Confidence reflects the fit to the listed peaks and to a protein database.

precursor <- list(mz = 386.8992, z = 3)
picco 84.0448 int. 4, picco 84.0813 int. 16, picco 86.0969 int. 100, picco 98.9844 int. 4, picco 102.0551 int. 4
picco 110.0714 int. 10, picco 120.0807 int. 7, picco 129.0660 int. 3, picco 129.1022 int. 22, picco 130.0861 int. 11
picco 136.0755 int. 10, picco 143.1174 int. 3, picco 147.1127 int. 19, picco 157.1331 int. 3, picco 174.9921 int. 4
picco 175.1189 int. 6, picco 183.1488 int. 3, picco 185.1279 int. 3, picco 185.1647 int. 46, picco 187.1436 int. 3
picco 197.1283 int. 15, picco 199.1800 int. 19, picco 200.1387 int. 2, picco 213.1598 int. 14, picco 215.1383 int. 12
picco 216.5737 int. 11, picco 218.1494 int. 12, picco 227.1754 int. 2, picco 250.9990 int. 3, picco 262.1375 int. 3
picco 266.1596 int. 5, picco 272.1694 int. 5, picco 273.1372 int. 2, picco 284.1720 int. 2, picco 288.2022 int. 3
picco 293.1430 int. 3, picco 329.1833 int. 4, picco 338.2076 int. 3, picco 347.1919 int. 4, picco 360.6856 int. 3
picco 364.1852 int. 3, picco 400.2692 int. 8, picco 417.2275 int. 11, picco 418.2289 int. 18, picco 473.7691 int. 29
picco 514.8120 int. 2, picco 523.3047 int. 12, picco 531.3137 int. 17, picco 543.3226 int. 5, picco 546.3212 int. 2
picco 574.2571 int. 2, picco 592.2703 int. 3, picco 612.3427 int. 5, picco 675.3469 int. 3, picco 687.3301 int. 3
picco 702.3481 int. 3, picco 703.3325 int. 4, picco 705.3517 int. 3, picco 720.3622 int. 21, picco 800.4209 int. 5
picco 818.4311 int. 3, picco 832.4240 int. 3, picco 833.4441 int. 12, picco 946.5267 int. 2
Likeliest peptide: IVLISRSQDK
Assignment confidence: near certain
Could also be: none in contention
Modifications: none
Elemental formula: C50H91N15O16
Matched intensity: 60%
Bonds covered: 6 of 9
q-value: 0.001
Measured neutral mass: 1157.676 Da
Residues whose order the peaks leave open: S5-Q8
Fragment annotation:
84.0448 → imm Q-NH3
84.0813 → imm K-NH3
86.0969 → imm L/I
129.1022 → y1-H2O
130.0861 → y1-NH3
147.1127 → y1
185.1647 → a2
199.1800 → internal LI-CO
213.1598 → b2
227.1754 → internal LI
262.1375 → y2
360.6856 → y6++
417.2275 → y7++
473.7691 → y8++
523.3047 → y9++
702.3481 → y6-H2O
703.3325 → y6-NH3
720.3622 → y6
833.4441 → y7
946.5267 → y8

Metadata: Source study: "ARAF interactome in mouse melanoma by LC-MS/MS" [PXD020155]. Taxonomy: Mus musculus. Digestion was done with trypsin. The measurements used Q Exactive HF-X as the mass spectrometer and HCD for fragmentation.